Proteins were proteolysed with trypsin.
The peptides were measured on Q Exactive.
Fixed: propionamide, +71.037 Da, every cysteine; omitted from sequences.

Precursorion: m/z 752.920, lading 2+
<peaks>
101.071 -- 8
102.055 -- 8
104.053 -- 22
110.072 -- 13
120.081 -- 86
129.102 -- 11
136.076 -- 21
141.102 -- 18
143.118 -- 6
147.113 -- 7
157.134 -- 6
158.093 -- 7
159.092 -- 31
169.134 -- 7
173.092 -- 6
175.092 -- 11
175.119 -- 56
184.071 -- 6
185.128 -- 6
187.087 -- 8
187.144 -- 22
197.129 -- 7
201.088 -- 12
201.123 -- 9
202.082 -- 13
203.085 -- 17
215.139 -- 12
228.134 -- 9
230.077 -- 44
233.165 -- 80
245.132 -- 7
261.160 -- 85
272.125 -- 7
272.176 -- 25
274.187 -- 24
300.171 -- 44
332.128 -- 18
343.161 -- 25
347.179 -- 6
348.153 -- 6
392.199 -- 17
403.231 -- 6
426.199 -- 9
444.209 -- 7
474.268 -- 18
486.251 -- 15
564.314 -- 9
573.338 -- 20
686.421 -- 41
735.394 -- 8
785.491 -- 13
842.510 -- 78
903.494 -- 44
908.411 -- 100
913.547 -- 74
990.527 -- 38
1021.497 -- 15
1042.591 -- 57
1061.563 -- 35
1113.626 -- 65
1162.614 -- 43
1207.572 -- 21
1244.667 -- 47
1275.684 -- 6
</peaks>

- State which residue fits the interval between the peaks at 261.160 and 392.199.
  A residue mass of 131.040, that of methionine (M), matches the observed gap of 131.039.

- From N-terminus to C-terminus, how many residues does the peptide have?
  14 amino acid residues.

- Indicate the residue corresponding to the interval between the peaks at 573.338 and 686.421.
  The peaks are 113.083 apart, matching leucine or isoleucine (L/I) with residue mass 113.084.

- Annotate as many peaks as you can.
  175.12	y1 +R
274.19	y2 +V
403.23	y3 +E
474.27	y4 +A
573.34	y5 +V
686.42	y6 +L
785.49	y7 +V
842.51	y8 +G
913.55	y9 +A
1042.59	y10 +E
1113.63	y11 +A
1244.67	y12 +M
261.16	b2 +FL
392.20	b3 +M
158.09	y1-NH3
233.17	a2
173.09	int. AE-CO
175.09	int. MA-CO
201.09	int. AE
203.09	int. MA
228.13	int. AGV
245.13	int. LM
272.13	int. AEA
332.13	int. MAE
102.06	immonium E
104.05	immonium M
120.08	immonium F

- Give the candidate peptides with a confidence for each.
  FLMAEAGVLVAEVR
Est. probability: 0.90
Alternative assignments: n/a
Likely interfering peptide: NDLTASPLELFER (2+), giving b2 230.08, b3 343.16, b4 444.21, y4 564.31, y7 903.49, y8 990.53, y9 1061.56, y10 1162.61